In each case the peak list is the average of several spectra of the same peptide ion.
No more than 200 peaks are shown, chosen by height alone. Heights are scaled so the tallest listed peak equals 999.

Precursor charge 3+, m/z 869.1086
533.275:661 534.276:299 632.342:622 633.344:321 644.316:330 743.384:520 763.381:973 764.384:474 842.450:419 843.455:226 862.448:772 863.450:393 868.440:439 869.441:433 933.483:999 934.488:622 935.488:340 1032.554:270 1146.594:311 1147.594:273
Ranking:
1. GVVATTDVVEAC(cam)TGVNVAVMVGGFPR | 90%
Modifications: carbamidomethylation on C12; Calculated mass: 2604.3040 Da; Explained intensity: 91%; Bonds covered: 10 of 25; Protein: Malate dehydrogenase, cytoplasmic (Q08062); Location: 68-93; Residues whose order the peaks leave open: G1-D7, E10-V15, G22-R26
Assignments: 533.275 = y5, 534.276 = y5 M+1, 632.342 = y6, 633.344 = y6 M+1, 644.316 = b7, 743.384 = b8, 763.381 = y7, 764.384 = y7 M+1, 842.450 = b9, 843.455 = b9 M+1, 862.448 = y8, 863.450 = y8 M+1, 933.483 = y9, 934.488 = y9 M+1, 935.488 = y9 M+2, 1032.554 = y10, 1146.594 = y11, 1147.594 = y11 M+1

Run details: Derived from Zea mays. Fragmented using CID.